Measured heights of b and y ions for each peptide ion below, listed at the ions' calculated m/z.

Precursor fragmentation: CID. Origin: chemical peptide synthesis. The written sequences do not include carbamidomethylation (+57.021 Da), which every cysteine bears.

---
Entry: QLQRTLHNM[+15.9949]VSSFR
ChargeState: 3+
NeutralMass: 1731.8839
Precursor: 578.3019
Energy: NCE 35
mass: [175.119, 242.150, 263.658, 298.164, 322.187, 370.208, 370.724, 409.219, 428.703, 439.254, 496.251, 496.275, 497.232, 526.310, 553.774, 569.793, 595.320, 604.298, 619.327, 627.357, 662.843, 682.349, 706.359, 740.441, 742.355, 746.378, 779.893, 802.920, 856.398, 877.500, 991.543, 993.457, 1106.541, 1207.589]
height: [0.04, 0.07, 0.01, 0.03, 0.03, 0.03, 0.03, 0.14, 0.19, 0.39, 1.00, 1.00, 0.96, 0.08, 0.11, 0.99, 0.55, 0.13, 0.12, 0.07, 0.10, 0.18, 0.09, 0.42, 0.32, 0.97, 0.15, 0.16, 0.52, 0.18, 0.03, 0.11, 0.01, 0.01]
assignment: ["y_1", "b_2", "b_4 2+", "y_5 2+", "y_2", "b_3", "b_6 2+", "y_3", "y_7 2+", "b_7 2+", "y_4", "b_8 2+", "y_8 2+", "b_4", "y_9 2+", "b_9 2+", "y_5", "y_10 2+", "b_10 2+", "b_5", "b_11 2+", "y_11 2+", "b_12 2+", "b_6", "y_6", "y_12 2+", "b_13 2+", "y_13 2+", "y_7", "b_7", "b_8", "y_8", "y_9", "y_10"]

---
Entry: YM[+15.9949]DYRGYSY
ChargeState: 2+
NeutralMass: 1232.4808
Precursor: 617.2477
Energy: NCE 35
mass: [182.081, 269.113, 311.106, 323.153, 373.152, 401.663, 426.133, 432.177, 462.198, 483.195, 489.198, 526.711, 535.716, 589.196, 645.299, 745.297, 802.319, 808.362, 923.389, 965.382, 1052.414, 1070.425]
height: [0.11, 0.55, 0.24, 0.01, 0.01, 0.01, 0.15, 0.01, 0.01, 0.12, 0.03, 0.95, 0.14, 0.04, 0.12, 0.18, 0.07, 0.20, 1.00, 0.88, 0.28, 0.09]
assignment: ["y_1", "y_2", "b_2", "y_5 2+", "b_5 2+", "b_6 2+", "b_3", "y_3", "y_7 2+", "b_7 2+", "y_4", "b_8 2+", "y_8 2+", "b_4", "y_5", "b_5", "b_6", "y_6", "y_7", "b_7", "b_8", "y_8"]

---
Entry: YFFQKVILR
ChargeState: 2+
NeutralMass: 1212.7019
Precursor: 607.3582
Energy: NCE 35
mass: [175.119, 288.203, 311.139, 314.729, 378.758, 401.287, 452.292, 458.207, 463.760, 500.355, 520.302, 525.827, 586.266, 628.450, 714.361, 756.509, 813.429, 903.577, 926.513, 1039.598, 1050.646]
height: [0.05, 0.16, 0.42, 0.02, 0.03, 0.42, 0.77, 0.11, 0.01, 0.74, 0.01, 0.51, 0.14, 0.72, 0.08, 0.56, 0.21, 1.00, 0.12, 0.15, 0.02]
assignment: ["y_1", "y_2", "b_2", "y_5 2+", "y_6 2+", "y_3", "y_7 2+", "b_3", "b_7 2+", "y_4", "b_8 2+", "y_8 2+", "b_4", "y_5", "b_5", "y_6", "b_6", "y_7", "b_7", "b_8", "y_8"]

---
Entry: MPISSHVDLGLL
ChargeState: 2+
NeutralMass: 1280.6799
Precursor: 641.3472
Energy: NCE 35
mass: [229.101, 245.186, 302.207, 342.185, 376.692, 415.292, 427.243, 429.217, 434.205, 490.747, 519.258, 527.301, 530.318, 575.800, 575.827, 629.387, 653.308, 752.376, 766.446, 853.478, 867.403, 940.510, 980.487, 1037.508, 1053.594, 1150.593, 1150.647]
height: [0.02, 0.05, 0.03, 0.05, 0.01, 0.03, 0.01, 0.02, 0.03, 0.04, 0.36, 0.03, 0.03, 1.00, 1.00, 0.03, 0.01, 0.07, 0.02, 0.03, 0.06, 0.07, 0.11, 0.21, 0.03, 0.10, 0.10]
assignment: ["b_2", "y_2", "y_3", "b_3", "b_7 2+", "y_4", "y_8 2+", "b_4", "b_8 2+", "b_9 2+", "b_10 2+", "y_10 2+", "y_5", "b_11 2+", "y_11 2+", "y_6", "b_6", "b_7", "y_7", "y_8", "b_8", "y_9", "b_9", "b_10", "y_10", "b_11", "y_11"]

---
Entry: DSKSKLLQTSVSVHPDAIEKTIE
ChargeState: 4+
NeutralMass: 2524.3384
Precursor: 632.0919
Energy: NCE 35
mass: [203.066, 258.157, 261.145, 310.169, 330.190, 331.161, 334.526, 362.192, 363.536, 384.868, 396.559, 402.229, 418.193, 425.570, 446.902, 450.761, 458.593, 459.743, 479.924, 490.287, 501.285, 504.279, 508.269, 536.630, 546.288, 574.972, 576.798, 585.304, 594.335, 598.651, 619.330, 622.998, 626.333, 636.346, 637.851, 659.372, 660.693, 669.849, 679.360, 687.385, 703.391, 719.383, 732.402, 732.414, 755.741, 755.915, 762.899, 772.456, 775.100, 793.436, 803.451, 804.441, 813.423, 877.452, 897.473, 900.515, 918.478, 954.015, 990.536, 1001.563, 1015.531, 1018.537, 1054.583, 1082.584, 1088.595, 1152.589, 1162.147, 1187.663, 1189.650, 1205.663, 1251.658, 1274.695, 1338.690, 1373.763, 1510.822]
height: [0.02, 0.10, 0.11, 0.01, 0.01, 0.04, 0.01, 0.03, 0.03, 0.03, 0.02, 0.01, 0.06, 0.08, 0.02, 0.04, 0.05, 0.02, 0.07, 0.08, 0.10, 0.17, 1.00, 0.15, 0.18, 0.31, 0.20, 0.11, 0.23, 0.74, 0.28, 0.29, 0.09, 0.07, 0.03, 0.08, 0.03, 0.22, 0.25, 0.13, 0.09, 0.28, 0.61, 0.61, 0.57, 0.57, 0.40, 0.12, 0.31, 0.19, 0.20, 0.14, 0.57, 0.14, 0.04, 0.06, 0.08, 0.18, 0.05, 0.04, 0.23, 0.30, 0.02, 0.01, 0.01, 0.03, 0.01, 0.01, 0.01, 0.01, 0.01, 0.01, 0.01, 0.03, 0.01]
assignment: ["b_2", "b_7 3+", "y_2", "y_5 2+", "b_6 2+", "b_3", "b_9 3+", "y_3", "b_10 3+", "y_10 3+", "b_11 3+", "y_7 2+", "b_4", "b_12 3+", "y_12 3+", "b_8 2+", "b_13 3+", "y_8 2+", "y_13 3+", "y_4", "b_9 2+", "b_14 3+", "y_9 2+", "b_15 3+", "b_5", "b_16 3+", "y_10 2+", "y_16 3+", "b_11 2+", "b_17 3+", "y_5", "y_17 3+", "y_11 2+", "b_18 3+", "b_12 2+", "b_6", "y_18 3+", "y_12 2+", "b_19 3+", "b_13 2+", "y_19 3+", "y_13 2+", "y_20 3+", "y_6", "b_21 3+", "b_14 2+", "y_14 2+", "b_7", "y_21 3+", "b_22 3+", "y_7", "b_15 2+", "y_15 2+", "y_16 2+", "b_17 2+", "b_8", "y_8", "b_18 2+", "y_18 2+", "b_9", "y_9", "b_19 2+", "y_19 2+", "b_20 2+", "b_10", "y_10", "y_21 2+", "b_11", "b_22 2+", "y_22 2+", "y_11", "b_12", "y_12", "b_13", "b_14"]

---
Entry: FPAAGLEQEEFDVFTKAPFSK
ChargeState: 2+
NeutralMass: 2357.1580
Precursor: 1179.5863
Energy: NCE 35
mass: [381.213, 387.203, 444.224, 478.266, 549.303, 557.308, 570.308, 643.843, 677.398, 686.351, 708.364, 772.885, 778.446, 814.409, 836.914, 901.436, 905.438, 925.514, 940.957, 943.452, 1024.583, 1063.017, 1072.495, 1106.533, 1139.609, 1219.563, 1286.678, 1334.590, 1415.721, 1433.658, 1544.763, 1580.727, 1672.822, 1681.774, 1801.864, 1809.869, 1880.906, 1914.948, 1971.970, 1977.959]
height: [0.05, 0.05, 0.03, 1.00, 0.57, 0.13, 0.01, 0.01, 0.19, 0.20, 0.02, 0.02, 0.38, 0.16, 0.02, 0.08, 0.03, 0.80, 0.07, 0.18, 0.85, 0.05, 0.26, 0.51, 0.44, 0.14, 0.54, 0.59, 0.52, 0.38, 0.35, 0.19, 0.25, 0.10, 0.29, 0.23, 0.69, 0.05, 0.13, 0.01]
assignment: ["y_3", "b_4", "b_5", "y_4", "y_5", "b_6", "y_10 2+", "y_11 2+", "y_6", "b_7", "y_12 2+", "y_13 2+", "y_7", "b_8", "y_14 2+", "y_15 2+", "b_16 2+", "y_8", "b_17 2+", "b_9", "y_9", "b_19 2+", "b_10", "b_20 2+", "y_10", "b_11", "y_11", "b_12", "y_12", "b_13", "y_13", "b_14", "y_14", "b_15", "y_15", "b_16", "b_17", "y_16", "y_17", "b_18"]

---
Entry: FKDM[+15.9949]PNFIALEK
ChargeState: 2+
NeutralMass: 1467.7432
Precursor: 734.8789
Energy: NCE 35
mass: [276.155, 276.171, 375.168, 389.239, 391.198, 448.702, 460.277, 466.266, 505.244, 538.233, 539.784, 540.763, 573.361, 597.297, 597.305, 635.286, 661.345, 661.826, 720.429, 749.329, 834.472, 896.397, 931.525, 1009.481, 1078.560, 1080.518, 1193.587, 1193.602, 1322.645]
height: [0.31, 0.31, 0.01, 0.09, 0.20, 0.01, 0.26, 0.01, 0.01, 0.19, 0.04, 0.04, 0.11, 0.04, 0.04, 0.02, 0.30, 0.30, 0.10, 0.03, 0.04, 0.05, 1.00, 0.16, 0.31, 0.19, 0.95, 0.95, 0.18]
assignment: ["y_2", "b_2", "b_6 2+", "y_3", "b_3", "b_7 2+", "y_4", "y_8 2+", "b_8 2+", "b_4", "y_9 2+", "b_9 2+", "y_5", "y_10 2+", "b_10 2+", "b_5", "y_11 2+", "b_11 2+", "y_6", "b_6", "y_7", "b_7", "y_8", "b_8", "y_9", "b_9", "y_10", "b_10", "b_11"]

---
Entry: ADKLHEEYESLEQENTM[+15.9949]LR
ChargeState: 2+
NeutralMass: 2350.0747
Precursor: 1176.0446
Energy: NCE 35
mass: [428.250, 435.238, 536.286, 558.254, 565.309, 575.282, 601.770, 650.329, 658.312, 683.319, 694.352, 779.372, 823.394, 829.372, 851.384, 893.894, 907.430, 908.405, 962.423, 986.458, 1018.965, 1032.447, 1036.473, 1083.013, 1115.500, 1140.526, 1149.557, 1202.532, 1236.589, 1315.616, 1365.631, 1444.659, 1528.695, 1572.718, 1657.737, 1701.760, 1786.780, 1815.803, 1916.851, 1923.839]
height: [0.05, 0.04, 0.04, 0.01, 0.12, 0.01, 0.01, 0.14, 0.03, 0.01, 0.18, 0.14, 0.22, 0.01, 0.01, 0.01, 0.39, 0.13, 0.31, 0.32, 0.13, 0.01, 0.42, 1.00, 0.47, 0.07, 0.21, 0.09, 0.53, 0.35, 0.33, 0.41, 0.40, 0.16, 0.35, 0.17, 0.24, 0.07, 0.02, 0.15]
assignment: ["b_4", "y_3", "y_4", "b_9 2+", "b_5", "y_9 2+", "b_10 2+", "y_5", "b_11 2+", "y_11 2+", "b_6", "y_6", "b_7", "y_13 2+", "b_14 2+", "y_14 2+", "y_7", "b_15 2+", "y_15 2+", "b_8", "y_16 2+", "b_17 2+", "y_8", "y_17 2+", "b_9", "y_18 2+", "y_9", "b_10", "y_10", "b_11", "y_11", "b_12", "y_12", "b_13", "y_13", "b_14", "y_14", "b_15", "b_16", "y_15"]